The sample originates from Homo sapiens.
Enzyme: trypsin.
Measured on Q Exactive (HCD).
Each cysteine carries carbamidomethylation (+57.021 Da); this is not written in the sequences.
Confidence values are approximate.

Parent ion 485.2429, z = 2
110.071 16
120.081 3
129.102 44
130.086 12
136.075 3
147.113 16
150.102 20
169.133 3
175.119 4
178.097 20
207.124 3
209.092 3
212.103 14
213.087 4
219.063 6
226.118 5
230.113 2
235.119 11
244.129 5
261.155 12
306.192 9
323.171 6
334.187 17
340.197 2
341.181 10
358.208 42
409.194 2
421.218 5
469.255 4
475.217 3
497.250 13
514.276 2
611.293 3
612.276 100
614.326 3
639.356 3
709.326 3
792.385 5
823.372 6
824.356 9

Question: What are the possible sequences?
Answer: TPEFHPNK 90%

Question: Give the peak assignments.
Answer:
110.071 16 imm(H)
120.081 3 imm(F)
129.102 44 y1-H2O
130.086 12 y1-NH3
136.075 3 n/a
147.113 16 y1
150.102 20 n/a
169.133 3 n/a
175.119 4 n/a
178.097 20 n/a
207.124 3 HP-CO internal
209.092 3 n/a
212.103 14 PN internal
213.087 4 n/a
219.063 6 n/a
226.118 5 n/a
230.113 2 n/a
235.119 11 HP internal
244.129 5 y2-NH3
261.155 12 y2
306.192 9 n/a
323.171 6 n/a
334.187 17 n/a
340.197 2 y3-H2O
341.181 10 y3-NH3
358.208 42 y3
409.194 2 n/a
421.218 5 n/a
469.255 4 n/a
475.217 3 b4
497.250 13 n/a
514.276 2 n/a
611.293 3 n/a
612.276 100 b5
614.326 3 n/a
639.356 3 n/a
709.326 3 b6
792.385 5 n/a
823.372 6 b7
824.356 9 n/a

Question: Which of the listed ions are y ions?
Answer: y1, y2 and y3.

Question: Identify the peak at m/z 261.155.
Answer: The annotation at m/z 261.155 is y2, which stands for the last 2 residues (NK), charge 1+.

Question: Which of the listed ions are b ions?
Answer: b4, b5, b6 and b7.